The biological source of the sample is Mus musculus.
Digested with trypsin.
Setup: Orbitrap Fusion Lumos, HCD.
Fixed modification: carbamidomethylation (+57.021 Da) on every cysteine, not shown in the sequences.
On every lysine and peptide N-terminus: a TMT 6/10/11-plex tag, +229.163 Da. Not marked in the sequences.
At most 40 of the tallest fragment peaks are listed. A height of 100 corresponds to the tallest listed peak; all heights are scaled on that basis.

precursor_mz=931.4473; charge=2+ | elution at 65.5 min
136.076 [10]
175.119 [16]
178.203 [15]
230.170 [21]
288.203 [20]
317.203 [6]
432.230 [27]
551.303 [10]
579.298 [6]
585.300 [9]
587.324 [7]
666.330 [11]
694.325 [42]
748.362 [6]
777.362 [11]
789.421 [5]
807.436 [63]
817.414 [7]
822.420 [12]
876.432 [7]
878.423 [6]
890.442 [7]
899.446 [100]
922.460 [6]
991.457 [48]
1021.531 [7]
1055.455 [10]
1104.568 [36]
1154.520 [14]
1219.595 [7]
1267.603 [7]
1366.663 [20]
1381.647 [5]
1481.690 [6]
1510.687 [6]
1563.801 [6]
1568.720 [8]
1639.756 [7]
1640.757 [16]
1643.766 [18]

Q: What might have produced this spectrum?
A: SDFDM(ox)VDYLNELR
Probability: 99%

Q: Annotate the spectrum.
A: 136.076 Imm-Y; 175.119 y1; 230.170 cleaved tag; 288.203 y2; 317.203 b1; 432.230 b2; 551.303 a3; 579.298 b3; 666.330 a4; 694.325 b4; 777.362 b5-64; 789.421 y6-18; 807.436 y6; 876.432 b6-64; 899.446 prec-64(2+); 922.460 y7; 991.457 b7-64; 1021.531 y8; 1055.455 b7; 1104.568 y9-64; 1154.520 b8-64; 1219.595 y10-64; 1267.603 b9-64; 1366.663 y11-64; 1381.647 b10-64; 1481.690 y12-64; 1510.687 b11-64

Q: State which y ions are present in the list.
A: y1, y2, y6, y7 and y8.

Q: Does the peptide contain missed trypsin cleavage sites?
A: Missed sites: 0.

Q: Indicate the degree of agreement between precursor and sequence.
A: Theory gives m/z 931.4456; the error is then +1.8 ppm.